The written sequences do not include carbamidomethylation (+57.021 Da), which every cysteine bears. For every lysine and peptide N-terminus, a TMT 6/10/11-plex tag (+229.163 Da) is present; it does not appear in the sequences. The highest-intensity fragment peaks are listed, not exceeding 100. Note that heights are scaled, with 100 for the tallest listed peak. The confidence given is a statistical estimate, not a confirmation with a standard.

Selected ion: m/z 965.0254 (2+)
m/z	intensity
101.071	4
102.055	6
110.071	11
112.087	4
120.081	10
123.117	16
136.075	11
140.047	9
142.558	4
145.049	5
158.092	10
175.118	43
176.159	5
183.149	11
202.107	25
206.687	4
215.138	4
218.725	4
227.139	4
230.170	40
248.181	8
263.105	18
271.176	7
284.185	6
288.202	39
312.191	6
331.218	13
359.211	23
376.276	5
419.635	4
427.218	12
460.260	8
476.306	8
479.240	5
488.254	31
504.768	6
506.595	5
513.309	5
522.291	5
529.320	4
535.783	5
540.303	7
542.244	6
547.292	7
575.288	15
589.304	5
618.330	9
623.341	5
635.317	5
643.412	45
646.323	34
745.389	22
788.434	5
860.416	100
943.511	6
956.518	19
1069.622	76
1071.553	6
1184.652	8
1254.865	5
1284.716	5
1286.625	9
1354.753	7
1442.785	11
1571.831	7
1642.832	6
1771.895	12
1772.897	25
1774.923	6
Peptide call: EESAVDPLTDILELR
Match probability: 0.99
Molecular formula: C81[13C]4H142N19[15N]O30
Backbone bonds with an ion: 9 of 14
Observed mass: 1928.036 Da
Termini: one end was not made by the enzyme
Residues whose order the peaks leave open: P7-D10, I11-E13
Annotation:
175.118: y_1
288.202: y_2
643.412: y_5
1069.622: y_9
1184.652: y_10
1354.753: y_12
359.211: b_1
488.254: b_2
575.288: b_3
646.323: b_4
745.389: b_5
860.416: b_6
1286.625: b_10
158.092: y_1-17
271.176: y_2-17
331.218: a_1
460.260: a_2
547.292: a_3
618.330: a_4
215.138: internal-LT
312.191: internal-PLT
427.218: internal-DPLT
540.303: internal-PLTDI
102.055: immonium E
112.087: immonium R-17
230.170: tag ion

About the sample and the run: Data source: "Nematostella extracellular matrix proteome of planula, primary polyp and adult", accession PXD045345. Origin (species): Nematostella vectensis. The study defines the extracellular matrix proteome (matrisome) of the sea anemone Nematostella vectensis and how it changes across life stages. Decellularized mesoglea from planula larvae (3 dpf), primary polyps (10 dpf) and adults was analysed in biological triplicates by TMT9plex quantitative proteomics with high pH fractionation. Conditions of this sample: material: decellularized mesoglea (extracellular matrix). Protease: trypsin. The experiment used Q Exactive as its mass spectrometer.